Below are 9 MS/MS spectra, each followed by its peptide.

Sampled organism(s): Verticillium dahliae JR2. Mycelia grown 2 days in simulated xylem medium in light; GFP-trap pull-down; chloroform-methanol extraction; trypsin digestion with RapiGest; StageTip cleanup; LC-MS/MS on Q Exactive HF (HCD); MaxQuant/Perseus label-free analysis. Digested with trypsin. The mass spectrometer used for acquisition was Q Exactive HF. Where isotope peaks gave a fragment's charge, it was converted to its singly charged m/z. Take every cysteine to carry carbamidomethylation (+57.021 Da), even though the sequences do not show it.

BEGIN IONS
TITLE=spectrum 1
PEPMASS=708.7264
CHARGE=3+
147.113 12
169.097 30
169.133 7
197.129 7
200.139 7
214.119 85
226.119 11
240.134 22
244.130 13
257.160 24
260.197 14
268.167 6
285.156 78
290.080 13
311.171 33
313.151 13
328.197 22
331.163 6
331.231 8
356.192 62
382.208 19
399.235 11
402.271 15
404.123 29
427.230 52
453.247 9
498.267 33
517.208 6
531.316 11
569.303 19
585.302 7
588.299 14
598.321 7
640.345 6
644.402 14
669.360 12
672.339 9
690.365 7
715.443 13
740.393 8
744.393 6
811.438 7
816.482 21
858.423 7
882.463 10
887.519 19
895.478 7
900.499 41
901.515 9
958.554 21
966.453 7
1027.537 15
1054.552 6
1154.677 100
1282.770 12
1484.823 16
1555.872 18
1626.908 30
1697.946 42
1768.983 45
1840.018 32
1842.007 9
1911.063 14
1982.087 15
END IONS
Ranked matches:
- AAAAAAAAASDKPVAATALEAAIK (99%)
Backbone bonds with an ion: 20 of 23; Precursor neutral mass: 2123.157 Da
Peak annotations: y1+ (147.113), y2+ (260.197), y3+ (331.231), y4+ (402.271), y5+ (531.316), y6+ (644.402), y7+ (715.443), y8+ (816.482), y9+ (887.519), y10+ (958.554), y12+ (1154.677), y13+ (1282.770), y15+ (1484.823), y16+ (1555.872), y17+ (1626.908), y18+ (1697.946), y19+ (1768.983), y20+ (1840.018), y21+ (1911.063), y22+ (1982.087), b3+ (214.119), b4+ (285.156), b5+ (356.192), b6+ (427.230), b7+ (498.267), b8+ (569.303), b9+ (640.345), a4+ (257.160), a5+ (328.197), a6+ (399.235), int PV-CO (169.133), int PV (197.129), int DK (244.130), int PVA (268.167), int SDK-H2O (313.151), int SDK (331.163)

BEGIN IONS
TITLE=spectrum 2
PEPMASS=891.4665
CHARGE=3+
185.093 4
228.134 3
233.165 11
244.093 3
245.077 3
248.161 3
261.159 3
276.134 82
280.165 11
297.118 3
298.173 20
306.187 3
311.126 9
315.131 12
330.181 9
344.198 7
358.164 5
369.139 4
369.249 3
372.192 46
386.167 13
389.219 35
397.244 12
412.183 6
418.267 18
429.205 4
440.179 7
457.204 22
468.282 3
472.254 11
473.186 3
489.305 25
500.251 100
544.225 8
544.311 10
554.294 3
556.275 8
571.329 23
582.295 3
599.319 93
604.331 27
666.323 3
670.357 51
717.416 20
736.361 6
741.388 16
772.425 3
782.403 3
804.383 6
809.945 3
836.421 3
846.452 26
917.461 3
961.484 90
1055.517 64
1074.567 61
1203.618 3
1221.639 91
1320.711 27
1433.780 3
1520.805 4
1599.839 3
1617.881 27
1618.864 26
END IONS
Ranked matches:
- (pyro)-QLFQVAAENAPSIVFIDEIDAIGTK (99%)
Backbone bonds with an ion: 17 of 24; Precursor neutral mass: 2671.378 Da
Peak annotations: y2+ (248.161), y4+ (418.267), y5+ (489.305), y6+ (604.331), y7+ (717.416), y8+ (846.452), y9+ (961.484), y10+ (1074.567), y11+ (1221.639), y12+ (1320.711), y13+ (1433.780), y15+ (1617.881), b3+ (372.192), b4+ (500.251), b5+ (599.319), b6+ (670.357), b7+ (741.388), b10+ (1055.517), y11-H2O+ (1203.618), b5-NH3+ (582.295), a3+ (344.198), a4+ (472.254), a5+ (571.329), int PS (185.093), int QV (228.134), int LF-CO (233.165), int EN (244.093), int DE (245.077), int LF (261.159), int FQ (276.134), int AEN-H2O (297.118), int AEN (315.131), int IDE (358.164), int AAEN (386.167), int LFQ (389.219), int PSIV (397.244), int ENAP (412.183), int DEID (473.186), int PSIVF (544.311)

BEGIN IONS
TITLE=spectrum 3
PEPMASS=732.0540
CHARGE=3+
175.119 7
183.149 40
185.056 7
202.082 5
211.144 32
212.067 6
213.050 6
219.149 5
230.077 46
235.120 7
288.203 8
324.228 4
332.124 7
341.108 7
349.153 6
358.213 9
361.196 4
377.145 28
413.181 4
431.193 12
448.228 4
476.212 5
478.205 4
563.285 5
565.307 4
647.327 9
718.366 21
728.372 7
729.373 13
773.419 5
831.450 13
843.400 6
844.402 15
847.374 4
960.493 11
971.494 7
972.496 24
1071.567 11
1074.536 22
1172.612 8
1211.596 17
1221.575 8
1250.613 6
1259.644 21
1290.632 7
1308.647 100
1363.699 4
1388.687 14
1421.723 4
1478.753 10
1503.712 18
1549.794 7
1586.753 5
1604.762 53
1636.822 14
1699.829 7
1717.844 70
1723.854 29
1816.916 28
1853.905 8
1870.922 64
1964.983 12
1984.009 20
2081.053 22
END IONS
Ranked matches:
- IPIFSSAGLPHNEIAAQICR (99%)
Backbone bonds with an ion: 16 of 19; Precursor neutral mass: 2193.140 Da
Peak annotations: y1+ (175.119), y5+ (647.327), y6+ (718.366), y7+ (831.450), y8+ (960.493), y9+ (1074.536), y10+ (1211.596), y11+ (1308.647), y12+ (1421.723), y13+ (1478.753), y14+ (1549.794), y15+ (1636.822), y16+ (1723.854), y17+ (1870.922), y18+ (1984.009), y19+ (2081.053), b2+ (211.144), b3+ (324.228), b8+ (773.419), b13+ (1363.699), y11-H2O+ (1290.632), y17-NH3+ (1853.905), a2+ (183.149), int PH (235.120), int PIF (358.213), int PHNE (478.205)

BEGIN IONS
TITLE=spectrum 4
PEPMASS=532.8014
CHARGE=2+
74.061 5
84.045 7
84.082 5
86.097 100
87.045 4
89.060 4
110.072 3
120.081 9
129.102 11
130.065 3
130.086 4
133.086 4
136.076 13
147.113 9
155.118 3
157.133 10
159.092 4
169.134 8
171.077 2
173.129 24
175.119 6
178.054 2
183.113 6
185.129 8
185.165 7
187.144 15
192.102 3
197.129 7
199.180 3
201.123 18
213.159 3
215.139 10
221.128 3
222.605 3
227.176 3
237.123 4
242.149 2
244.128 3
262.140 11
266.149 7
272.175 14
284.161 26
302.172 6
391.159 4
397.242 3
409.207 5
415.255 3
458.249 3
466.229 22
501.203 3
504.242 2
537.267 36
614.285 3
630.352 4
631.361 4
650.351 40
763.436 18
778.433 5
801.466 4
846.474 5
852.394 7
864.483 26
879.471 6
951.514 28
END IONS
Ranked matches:
- ISTLLAGFDK (99%)
Backbone bonds with an ion: 9 of 9; Precursor neutral mass: 1063.588 Da
Peak annotations: y1+ (147.113), y2+ (262.140), y3+ (409.207), y4+ (466.229), y5+ (537.267), y6+ (650.351), y7+ (763.436), y8+ (864.483), y9+ (951.514), b2+ (201.123), b3+ (302.172), b4+ (415.255), y1-H2O+ (129.102), y1-NH3+ (130.086), y2-H2O+ (244.128), y8-H2O+ (846.474), b2-H2O+ (183.113), b3-H2O+ (284.161), b4-H2O+ (397.242), a2+ (173.129), int LA-CO (157.133), int LA (185.129), int TL-CO (187.144), int TL-H2O (197.129), int LL-CO (199.180), int TL (215.139), int LL (227.176), int LAG (242.149), int AGFD (391.159), imm(T) (74.061), imm(K-NH3) (84.082), imm(L/I) (86.097), imm(F) (120.081)

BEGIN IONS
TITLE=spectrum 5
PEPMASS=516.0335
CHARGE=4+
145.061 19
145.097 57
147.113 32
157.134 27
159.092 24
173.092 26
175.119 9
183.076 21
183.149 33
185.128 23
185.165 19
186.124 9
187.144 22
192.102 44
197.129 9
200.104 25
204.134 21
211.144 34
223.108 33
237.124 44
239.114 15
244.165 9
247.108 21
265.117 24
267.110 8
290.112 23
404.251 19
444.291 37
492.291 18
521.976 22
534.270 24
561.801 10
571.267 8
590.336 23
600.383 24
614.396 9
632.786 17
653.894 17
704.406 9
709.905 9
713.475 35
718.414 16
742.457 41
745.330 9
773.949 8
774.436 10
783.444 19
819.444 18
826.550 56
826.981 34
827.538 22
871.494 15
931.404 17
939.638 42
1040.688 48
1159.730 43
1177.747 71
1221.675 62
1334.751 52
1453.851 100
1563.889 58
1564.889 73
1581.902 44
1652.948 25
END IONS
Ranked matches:
- GSYTAQFEHTILIRPTVK (99%)
Backbone bonds with an ion: 12 of 17; Precursor neutral mass: 2060.105 Da
Peak annotations: y1+ (147.113), y5+ (600.383), y6+ (713.475), y7+ (826.550), y8+ (939.638), y9+ (1040.688), y10+ (1177.747), y11++ (653.894), y12+ (1453.851), y13+ (1581.902), y14+ (1652.948), y14++ (826.981), b2+ (145.061), y10-H2O+ (1159.730), y12-H2O++ (718.414), y13-H2O+ (1563.889), y13-NH3+ (1564.889), b3-H2O+ (290.112), int TA-CO (145.097), int TA (173.092), int AQ (200.104), int YT-CO (237.124), int HT (239.114), int YT-H2O (247.108), int YT (265.117), int EH (267.110)

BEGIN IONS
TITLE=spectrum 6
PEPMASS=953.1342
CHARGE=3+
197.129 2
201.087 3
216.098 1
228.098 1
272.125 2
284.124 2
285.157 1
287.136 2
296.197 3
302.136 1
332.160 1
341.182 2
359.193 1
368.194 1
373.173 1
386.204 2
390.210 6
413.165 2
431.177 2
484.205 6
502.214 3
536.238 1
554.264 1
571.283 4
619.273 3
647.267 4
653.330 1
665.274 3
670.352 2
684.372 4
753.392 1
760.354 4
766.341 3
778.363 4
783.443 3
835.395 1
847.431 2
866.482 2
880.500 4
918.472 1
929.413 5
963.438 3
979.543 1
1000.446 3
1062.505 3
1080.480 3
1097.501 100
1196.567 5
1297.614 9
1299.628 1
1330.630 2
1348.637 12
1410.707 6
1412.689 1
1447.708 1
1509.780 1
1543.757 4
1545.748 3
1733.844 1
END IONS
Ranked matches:
- ETAEAYLGGAVTNAVITVPAYFNDSQR (99%)
Backbone bonds with an ion: 18 of 26; Precursor neutral mass: 2856.381 Da
Peak annotations: y3+ (390.210), y5+ (619.273), y6+ (766.341), y7+ (929.413), y8+ (1000.446), y9+ (1097.501), y10+ (1196.567), y11+ (1297.614), y12+ (1410.707), y13+ (1509.780), b3+ (302.136), b4+ (431.177), b5+ (502.214), b6+ (665.274), b7+ (778.363), b8+ (835.395), b10+ (963.438), b11+ (1062.505), b14+ (1348.637), b15+ (1447.708), y9-NH3+ (1080.480), b3-H2O+ (284.124), b4-H2O+ (413.165), b5-H2O+ (484.205), b6-H2O+ (647.267), b7-H2O+ (760.354), b14-H2O+ (1330.630), b16-NH3+ (1543.757), int VP (197.129), int AE (201.087), int TN (216.098), int AEA (272.125), int NAV (285.157), int TNA (287.136), int PAY (332.160), int TAEA (373.173), int AVTN (386.204)

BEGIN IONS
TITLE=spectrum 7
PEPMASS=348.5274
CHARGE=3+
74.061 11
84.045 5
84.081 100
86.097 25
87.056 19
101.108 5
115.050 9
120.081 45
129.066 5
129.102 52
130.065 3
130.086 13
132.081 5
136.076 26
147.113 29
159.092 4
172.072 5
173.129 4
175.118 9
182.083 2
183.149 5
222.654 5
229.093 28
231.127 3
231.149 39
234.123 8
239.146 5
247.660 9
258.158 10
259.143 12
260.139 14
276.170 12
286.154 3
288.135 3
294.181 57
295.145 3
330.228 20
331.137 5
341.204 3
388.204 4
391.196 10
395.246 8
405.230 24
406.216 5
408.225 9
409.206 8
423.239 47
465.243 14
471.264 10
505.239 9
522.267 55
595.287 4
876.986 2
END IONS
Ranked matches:
- KFFVGGNFK (99%)
Backbone bonds with an ion: 7 of 8; Precursor neutral mass: 1042.560 Da
Peak annotations: y1+ (147.113), y1++ (74.061), y2+ (294.181), y3+ (408.225), y4+ (465.243), y5+ (522.267), b2+ (276.170), b3+ (423.239), y1-H2O+ (129.102), y1-NH3+ (130.086), y3-NH3+ (391.196), y5-NH3+ (505.239), b2-H2O+ (258.158), b2-NH3+ (259.143), b3-H2O+ (405.230), b3-NH3+ (406.216), a1+ (101.108), a3+ (395.246), int GG (115.050), int GN (172.072), int GGN (229.093), int FF (295.145), imm(K-NH3) (84.081), imm(N) (87.056), imm(F) (120.081)

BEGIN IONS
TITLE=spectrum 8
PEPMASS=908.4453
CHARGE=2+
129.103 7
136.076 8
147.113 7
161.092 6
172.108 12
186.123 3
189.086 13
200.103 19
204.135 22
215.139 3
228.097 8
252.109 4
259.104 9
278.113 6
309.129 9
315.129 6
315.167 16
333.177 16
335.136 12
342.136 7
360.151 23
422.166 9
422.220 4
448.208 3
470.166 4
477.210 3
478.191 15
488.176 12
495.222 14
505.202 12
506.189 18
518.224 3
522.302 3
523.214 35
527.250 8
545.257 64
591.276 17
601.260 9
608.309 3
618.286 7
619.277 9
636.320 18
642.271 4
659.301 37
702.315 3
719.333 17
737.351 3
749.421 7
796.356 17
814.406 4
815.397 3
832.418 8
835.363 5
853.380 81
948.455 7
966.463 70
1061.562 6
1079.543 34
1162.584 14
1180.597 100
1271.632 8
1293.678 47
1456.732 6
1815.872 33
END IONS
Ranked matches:
- TSGNYITIIGHNPDEGK (99%)
Backbone bonds with an ion: 14 of 16; Precursor neutral mass: 1814.876 Da
Peak annotations: y1+ (147.113), y2+ (204.135), y3+ (333.177), y4+ (448.208), y5+ (545.257), y6+ (659.301), y7+ (796.356), y8+ (853.380), y9+ (966.463), y10+ (1079.543), y11+ (1180.597), y12+ (1293.678), y13+ (1456.732), y15++ (814.406), b2+ (189.086), b4+ (360.151), b5+ (523.214), b7+ (737.351), b12+ (1271.632), b12++ (636.320), y1-H2O+ (129.103), y2-H2O+ (186.123), y3-H2O+ (315.167), y5-H2O+ (527.250), y6-NH3+ (642.271), y8-H2O+ (835.363), y9-H2O+ (948.455), y11-H2O+ (1162.584), b3-H2O+ (228.097), b4-H2O+ (342.136), b5-H2O+ (505.202), b5-NH3+ (506.189), b6-H2O+ (618.286), b6-NH3+ (619.277), b7-H2O+ (719.333), b8-H2O+ (832.418), a2+ (161.092), a5+ (495.222), int IT (215.139), int HN (252.109), int SGN (259.104), int NY (278.113), int GHN (309.129), int GNY (335.136), int SGNY (422.166), imm(Y) (136.076)

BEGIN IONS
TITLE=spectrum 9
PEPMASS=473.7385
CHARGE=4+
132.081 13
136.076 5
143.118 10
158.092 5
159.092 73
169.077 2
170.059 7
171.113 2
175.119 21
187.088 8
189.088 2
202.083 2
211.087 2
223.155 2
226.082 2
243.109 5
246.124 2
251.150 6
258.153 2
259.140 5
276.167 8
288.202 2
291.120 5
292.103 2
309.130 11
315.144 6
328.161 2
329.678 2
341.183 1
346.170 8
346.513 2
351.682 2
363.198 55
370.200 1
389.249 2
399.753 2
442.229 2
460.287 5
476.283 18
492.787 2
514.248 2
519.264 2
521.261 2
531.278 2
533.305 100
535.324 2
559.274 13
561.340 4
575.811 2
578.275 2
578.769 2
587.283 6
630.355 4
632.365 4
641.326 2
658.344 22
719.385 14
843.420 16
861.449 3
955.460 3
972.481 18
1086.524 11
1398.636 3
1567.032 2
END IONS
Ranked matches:
- GNHIHVWQNSWGLSTR (99%)
Backbone bonds with an ion: 11 of 15; Precursor neutral mass: 1890.925 Da
Peak annotations: y1+ (175.119), y2+ (276.167), y3+ (363.198), y4+ (476.283), y5+ (533.305), y6+ (719.385), b3+ (309.130), b5+ (559.274), b6+ (658.344), b6++ (329.678), b8+ (972.481), b9+ (1086.524), b10++ (587.283), y1-NH3+ (158.092), y2-H2O+ (258.153), y2-NH3+ (259.140), y3-NH3+ (346.170), y6-NH3++ (351.682), b3-H2O+ (291.120), b3-NH3+ (292.103), b8-NH3+ (955.460), b10-H2O++ (578.275), b10-NH3++ (578.769), b12-H2O+ (1398.636), a5+ (531.278), int GL-CO (143.118), int GL (171.113), int ST (189.088), int NS (202.083), int HI-CO (223.155), int QN (243.109), int HI (251.150), int WQ (315.144), imm(W) (159.092)